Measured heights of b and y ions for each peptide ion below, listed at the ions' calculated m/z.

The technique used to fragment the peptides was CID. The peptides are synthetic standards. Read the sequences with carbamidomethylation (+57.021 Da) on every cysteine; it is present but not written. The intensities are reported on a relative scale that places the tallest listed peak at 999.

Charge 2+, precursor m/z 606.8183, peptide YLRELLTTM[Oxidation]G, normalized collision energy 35
223.075	190	y2
277.155	20	b2
324.122	260	y3
425.170	390	y4
433.256	70	b3
468.745	30	y8^2+
495.785	40	b8^2+
525.287	10	y9^2+
538.254	270	y5
562.298	80	b4
569.302	290	b9^2+
651.338	30	y6
675.382	360	b5
780.381	50	y7
788.466	999	b6
889.514	529	b7
936.482	100	y8
990.562	380	b8

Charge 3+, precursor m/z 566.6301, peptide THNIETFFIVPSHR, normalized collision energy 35
239.114	40	b2
248.635	90	y4^2+
298.169	50	y5^2+
399.210	40	y3
422.203	20	b7^2+
428.245	40	y7^2+
466.241	10	b4
496.263	999	y4
501.780	20	y8^2+
552.303	130	y9^2+
595.283	220	b5
601.814	100	b10^2+
616.825	20	y10^2+
673.367	20	y11^2+
696.331	20	b6
708.415	120	y6
730.388	180	y12^2+
762.386	10	b13^2+
843.400	80	b7
855.484	30	y7
990.468	150	b8
1103.552	100	b9
1202.620	20	b10

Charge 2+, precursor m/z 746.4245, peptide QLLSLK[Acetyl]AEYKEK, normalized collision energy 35
242.150	110	b2
276.155	100	y2
355.234	340	b3
363.231	559	b6^2+
384.200	70	y6^2+
398.750	40	b7^2+
404.250	160	y3
442.266	70	b4
463.271	10	b8^2+
469.253	819	y7^2+
525.795	80	y8^2+
555.350	100	b5
567.314	609	y4
569.311	509	y9^2+
608.850	50	b10^2+
625.853	509	y10^2+
673.372	210	b11^2+
682.395	190	y11^2+
696.356	340	y5
725.456	250	b6
767.393	759	y6
796.493	70	b7
925.535	130	b8
937.499	819	y7
1050.583	310	y8
1088.599	80	b9
1137.615	999	y9
1216.694	90	b10
1250.699	559	y10
1345.736	190	b11
1363.783	90	y11

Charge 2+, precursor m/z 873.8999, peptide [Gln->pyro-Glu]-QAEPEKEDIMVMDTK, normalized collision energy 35
248.160	80	y2
312.119	10	b3
363.187	110	y3
398.180	30	b7^2+
409.172	20	b4
419.214	30	y7^2+
455.693	10	b8^2+
476.728	50	y8^2+
494.228	250	y4
512.235	10	b9^2+
538.214	30	b5
577.755	10	b10^2+
593.296	180	y5
605.296	130	y10^2+
627.290	40	b11^2+
666.309	30	b6
669.818	20	y11^2+
692.810	20	b12^2+
718.344	999	y12^2+
724.337	310	y6
750.323	20	b13^2+
782.865	20	y13^2+
795.352	130	b7
800.847	599	b14^2+
818.384	20	y14^2+
837.421	330	y7
910.379	260	b8
952.448	330	y8
1023.463	100	b9
1081.490	500	y9
1154.503	90	b10
1209.585	240	y10
1253.572	110	b11
1338.628	30	y11
1384.612	50	b12
1435.681	40	y12
1499.639	529	b13
1600.687	20	b14

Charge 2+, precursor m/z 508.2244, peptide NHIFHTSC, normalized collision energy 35
179.048	380	y1
252.109	759	b2
252.597	90	y4^2+
256.634	20	b4^2+
266.081	310	y2
325.164	40	b5^2+
326.131	40	y5^2+
365.193	390	b3
367.128	230	y3
375.688	150	b6^2+
382.673	20	y6^2+
419.204	310	b7^2+
451.203	849	y7^2+
512.262	30	b4
649.320	250	b5
651.255	509	y5
750.368	190	b6
764.340	999	y6
837.400	260	b7

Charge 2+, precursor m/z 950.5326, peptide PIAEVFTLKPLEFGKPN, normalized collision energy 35
282.181	40	b3
358.208	30	y3
411.224	260	b4
415.230	50	y4
451.243	20	y8^2+
500.297	20	b9^2+
510.292	350	b5
515.290	40	y9^2+
562.298	160	y5
571.832	20	y10^2+
605.366	10	b11^2+
622.356	20	y11^2+
657.361	340	b6
669.887	40	b12^2+
691.341	80	y6
695.890	40	y12^2+
743.421	90	b13^2+
745.424	120	y13^2+
758.408	290	b7
771.932	80	b14^2+
804.425	60	y7
809.946	150	y14^2+
835.979	609	b15^2+
845.464	260	y15^2+
871.492	490	b8
884.506	669	b16^2+
901.478	999	y8
902.006	410	y16^2+
999.587	330	b9
1029.573	679	y9
1096.640	20	b10
1142.657	270	y10
1209.724	180	b11
1243.704	400	y11
1338.767	500	b12
1390.773	490	y12
1485.835	230	b13
1489.841	110	y13
1542.857	190	b14
1618.884	180	y14
1670.952	519	b15
1689.921	10	y15

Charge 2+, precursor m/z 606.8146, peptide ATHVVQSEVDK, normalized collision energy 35
262.140	70	y2
310.151	210	b3
361.208	40	y3
409.219	230	b4
426.714	10	b8^2+
490.251	60	y4
508.288	150	b5
520.772	999	y9^2+
533.762	50	b10^2+
571.296	100	y10^2+
577.283	140	y5
636.346	50	b6
705.341	150	y6
723.378	30	b7
804.410	669	y7
852.421	40	b8
903.478	260	y8
951.489	60	b9
1040.537	30	y9
1066.516	70	b10

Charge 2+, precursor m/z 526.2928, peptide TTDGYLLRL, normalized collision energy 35
203.103	250	b2
288.203	270	y2
318.130	80	b3
375.151	40	b4
401.287	320	y3
425.245	30	y7^2+
460.745	999	b8^2+
475.769	60	y8^2+
514.371	490	y4
538.214	70	b5
651.298	110	b6
677.434	120	y5
734.456	260	y6
764.383	90	b7
849.483	909	y7
920.484	80	b8
950.531	20	y8

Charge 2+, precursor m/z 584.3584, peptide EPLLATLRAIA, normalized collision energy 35
203.139	50	y2
227.103	20	b2
274.176	20	y3
340.187	30	b3
358.227	10	y7^2+
414.769	50	y8^2+
430.277	170	y4
447.774	40	b8^2+
453.271	170	b4
471.311	160	y9^2+
483.293	160	b9^2+
519.837	90	y10^2+
524.308	100	b5
539.835	999	b10^2+
543.361	220	y5
625.356	20	b6
644.409	490	y6
715.446	460	y7
738.440	40	b7
828.530	130	y8
894.541	30	b8
941.614	30	y9
965.578	160	b9
1078.662	20	b10

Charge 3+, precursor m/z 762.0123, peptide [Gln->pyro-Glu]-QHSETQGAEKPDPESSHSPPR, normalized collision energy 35
249.098	80	b2
272.172	10	y2
297.161	20	y5^2+
336.130	70	b3
340.677	40	y6^2+
369.224	130	y3
384.193	40	y7^2+
448.715	20	y8^2+
456.257	140	y4
465.173	100	b4
497.241	999	y9^2+
554.755	20	y10^2+
566.221	70	b5
593.315	100	y5
603.281	200	y11^2+
646.281	210	b12^2+
667.328	220	y12^2+
680.347	70	y6
694.279	130	b6
731.850	80	y13^2+
751.301	60	b7
767.379	110	y7
795.879	370	y15^2+
802.845	10	b15^2+
822.338	100	b8
859.908	50	y16^2+
896.422	40	y8
910.432	370	y17^2+
914.890	70	b17^2+
951.380	200	b9
958.406	90	b18^2+
974.953	140	y18^2+
993.475	539	y9
1006.933	10	b19^2+
1018.469	330	y19^2+
1079.475	80	b10
1108.502	30	y10
1205.555	190	y11
1291.555	380	b12
1333.650	10	y12